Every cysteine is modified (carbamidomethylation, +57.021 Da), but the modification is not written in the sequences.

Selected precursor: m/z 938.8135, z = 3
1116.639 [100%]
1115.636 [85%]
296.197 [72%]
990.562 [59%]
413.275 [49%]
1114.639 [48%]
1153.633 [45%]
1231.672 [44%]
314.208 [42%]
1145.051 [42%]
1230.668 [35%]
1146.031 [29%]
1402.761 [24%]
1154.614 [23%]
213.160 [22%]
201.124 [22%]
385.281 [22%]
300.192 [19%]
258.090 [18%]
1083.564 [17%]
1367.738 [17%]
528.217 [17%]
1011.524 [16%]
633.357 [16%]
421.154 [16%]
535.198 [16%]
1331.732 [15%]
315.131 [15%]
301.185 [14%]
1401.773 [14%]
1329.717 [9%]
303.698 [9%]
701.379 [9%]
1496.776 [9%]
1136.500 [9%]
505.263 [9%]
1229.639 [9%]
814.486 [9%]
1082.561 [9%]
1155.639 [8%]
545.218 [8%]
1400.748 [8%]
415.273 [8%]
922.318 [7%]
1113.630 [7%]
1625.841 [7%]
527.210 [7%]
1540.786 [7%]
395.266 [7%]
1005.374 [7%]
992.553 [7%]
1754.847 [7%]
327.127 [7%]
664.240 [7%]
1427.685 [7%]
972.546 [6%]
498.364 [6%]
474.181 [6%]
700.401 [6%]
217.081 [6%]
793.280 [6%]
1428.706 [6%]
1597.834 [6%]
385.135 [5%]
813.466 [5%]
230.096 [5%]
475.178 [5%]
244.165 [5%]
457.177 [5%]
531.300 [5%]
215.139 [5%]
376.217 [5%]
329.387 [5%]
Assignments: y3 +TQK (376.22) | y4 +E (505.26) | y5 +K (633.36) | y8 +PFL (990.56) | y9 +Y (1153.63) | y11 +TI (1367.74) | y13 +EE (1625.84) | y18(2+) (1145.05) | b2 +LS (201.12) | b3 +I (314.21) | b4 +V (413.28) | y8-18 (972.55) | b3-18 (296.20) | b4-18 (395.27) | a4 (385.28) | internal SIV (300.19) | internal PCY (421.15) | internal PCYN (535.20) | internal PCYNE (664.24) | internal PCYNEE (793.28)
Candidate: LSIVIPCYNEEETIYPFLKETQK - firm, 99%
Modifications: only the fixed ones
Calculated mass: 2813.4197 Da
Precursor error: -0.4 ppm
Share of listed intensity explained: 38%
Backbone bonds with an ion: 11 of 22
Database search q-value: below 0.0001
Measured neutral mass: 2813.419 Da
Order taken from the database: L1-S2, P6-E10, T13-I14, P16-L18, T21-K23

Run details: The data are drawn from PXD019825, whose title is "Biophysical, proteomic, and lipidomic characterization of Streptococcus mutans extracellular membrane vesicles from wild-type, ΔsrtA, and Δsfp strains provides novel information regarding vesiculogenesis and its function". Taxonomy: Streptococcus mutans serotype C. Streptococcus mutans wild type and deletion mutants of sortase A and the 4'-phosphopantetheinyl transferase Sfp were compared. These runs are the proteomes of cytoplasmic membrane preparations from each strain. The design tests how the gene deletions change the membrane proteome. Sample details: material: cytoplasmic membrane; medium: Terleckyj defined medium; genotype: srtA deletion. Enzyme used for proteolysis: trypsin. The mass spectrometer used for acquisition was Q Exactive HF.